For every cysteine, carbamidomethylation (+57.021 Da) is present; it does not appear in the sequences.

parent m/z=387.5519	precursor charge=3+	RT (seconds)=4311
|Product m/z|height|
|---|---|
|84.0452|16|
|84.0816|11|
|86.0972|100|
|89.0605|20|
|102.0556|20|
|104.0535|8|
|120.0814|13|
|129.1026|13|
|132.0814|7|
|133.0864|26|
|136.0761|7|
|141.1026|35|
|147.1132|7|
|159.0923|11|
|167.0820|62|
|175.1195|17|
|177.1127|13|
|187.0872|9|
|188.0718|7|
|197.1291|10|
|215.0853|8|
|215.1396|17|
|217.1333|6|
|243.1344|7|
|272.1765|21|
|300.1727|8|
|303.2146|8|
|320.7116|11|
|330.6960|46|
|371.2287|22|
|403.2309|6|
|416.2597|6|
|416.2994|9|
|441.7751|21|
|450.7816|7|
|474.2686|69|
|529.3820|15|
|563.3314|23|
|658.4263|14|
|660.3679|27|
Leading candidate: EMELELIRK - 99%
PTMs: none | Chemical formula: C50H89N13O16S | Explained intensity: 34% | Bonds covered: 6 of 8 | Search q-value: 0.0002 | Protein: Dipeptidyl peptidase 2 (NEMVEDRAFT_v1g84126, A7RK54) | Protein's organism: Nematostella vectensis
Interpreted peaks: [(84.0452, "E-H2O immonium"), (84.0816, "K-NH3 immonium"), (86.0972, "L/I immonium"), (102.0556, "a1"), (104.0535, "M immonium"), (129.1026, "y1-H2O"), (147.1132, "y1"), (303.2146, "y2"), (320.7116, "y5-H2O++"), (416.2994, "y3"), (441.7751, "y7-H2O++"), (450.7816, "y7++"), (529.3820, "y4"), (658.4263, "y5")]

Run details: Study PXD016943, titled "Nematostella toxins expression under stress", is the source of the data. Sampled organism(s): Nematostella vectensis. Experimental condition: material: whole polyps (3 females pooled); strain: North Carolina population; treatment: control (20 °C, normal conditions). Proteins were digested with trypsin. Measured on Q Exactive (HCD).